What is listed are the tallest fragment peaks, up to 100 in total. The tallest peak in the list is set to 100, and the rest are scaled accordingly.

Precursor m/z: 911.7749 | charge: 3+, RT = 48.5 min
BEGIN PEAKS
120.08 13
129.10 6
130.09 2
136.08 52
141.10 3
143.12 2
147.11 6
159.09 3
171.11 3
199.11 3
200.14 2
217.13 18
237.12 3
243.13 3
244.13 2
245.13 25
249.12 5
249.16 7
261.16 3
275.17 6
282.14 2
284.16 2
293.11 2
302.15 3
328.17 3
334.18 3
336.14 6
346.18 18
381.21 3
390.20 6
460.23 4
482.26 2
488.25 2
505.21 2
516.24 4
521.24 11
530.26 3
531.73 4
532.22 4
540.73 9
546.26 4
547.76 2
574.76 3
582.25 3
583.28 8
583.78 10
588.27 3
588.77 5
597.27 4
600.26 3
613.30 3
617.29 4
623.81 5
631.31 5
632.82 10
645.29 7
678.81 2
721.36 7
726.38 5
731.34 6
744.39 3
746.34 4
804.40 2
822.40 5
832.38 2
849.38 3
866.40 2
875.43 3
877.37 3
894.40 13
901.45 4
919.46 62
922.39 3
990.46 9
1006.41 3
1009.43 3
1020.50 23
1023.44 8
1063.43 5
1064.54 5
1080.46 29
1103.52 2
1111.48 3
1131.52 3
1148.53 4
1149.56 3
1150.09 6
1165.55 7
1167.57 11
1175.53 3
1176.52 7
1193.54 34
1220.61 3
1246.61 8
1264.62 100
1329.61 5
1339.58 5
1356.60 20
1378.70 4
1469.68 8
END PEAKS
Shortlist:
1. ASDGK[+57.0215]TNYEGLYIPFTPTSIMDGAK 45%
2. [+57.0215]-ASDGKTNYEGLYIPFTPTSIMDGAK 25%
Marked peaks under the best match: 1264.62 -> y_12 | 919.46 -> y_9 | 136.08 -> Y immonium | 1193.54 -> b_11 | 1080.46 -> b_10 | 245.13 -> PF internal | 1020.50 -> y_10 | 1356.60 -> b_12 | 346.18 -> PFT internal | 217.13 -> PF-CO internal | 894.40 -> b_8 | 120.08 -> F immonium | 521.24 -> y_5 | 1167.57 -> y_11 | 632.82 -> y_12^2+ | 540.73 -> b_10^2+ | 1469.68 -> b_13 | 1246.61 -> y_12-H2O | 1023.44 -> b_9 | 721.36 -> y_7 | 1176.52 -> b_11-NH3 | 1165.55 -> a_11 | 645.29 -> PTSIMD internal | 275.17 -> y_3 | 147.11 -> y_1 | 129.10 -> y_1-H2O | 390.20 -> y_4 | 731.34 -> b_7 | 1063.43 -> b_10-NH3 | 1339.58 -> b_12-NH3 | 623.81 -> y_12-H2O^2+ | 249.12 -> FT internal | 631.31 -> PFTPTS internal | 588.77 -> b_11-NH3^2+ | 822.40 -> y_8 | 516.24 -> b_5 | 617.29 -> b_6 | 597.27 -> b_11^2+ | 460.23 -> y_9^2+ | 901.45 -> y_9-H2O | 532.22 -> b_10-NH3^2+ | 531.73 -> b_10-H2O^2+ | 1006.41 -> b_9-NH3 | 328.17 -> PFT-H2O internal | 199.11 -> TP internal | 877.37 -> b_8-NH3 | 600.26 -> b_6-NH3 | 1175.53 -> b_11-H2O | 334.18 -> GLY internal | 1149.56 -> y_11-H2O | 530.26 -> PTSIM internal | 171.11 -> GL internal | 588.27 -> b_11-H2O^2+ | 678.81 -> b_12^2+ | 143.12 -> GL-CO internal | 200.14 -> y_2-H2O | 130.09 -> y_1-NH3 | 866.40 -> a_8 | 804.40 -> y_8-H2O | 488.25 -> a_5 | 293.11 -> YE internal

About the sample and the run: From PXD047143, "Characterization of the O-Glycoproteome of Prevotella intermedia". Sample organism: Prevotella intermedia ATCC 25611 = DSM 20706. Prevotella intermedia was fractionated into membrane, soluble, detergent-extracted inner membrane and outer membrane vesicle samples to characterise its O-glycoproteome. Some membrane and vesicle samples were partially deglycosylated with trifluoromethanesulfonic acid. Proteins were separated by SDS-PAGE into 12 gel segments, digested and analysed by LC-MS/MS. Recorded for this sample: strain: ATCC 25611. The sample was digested using trypsin. MS used: Orbitrap Fusion Lumos.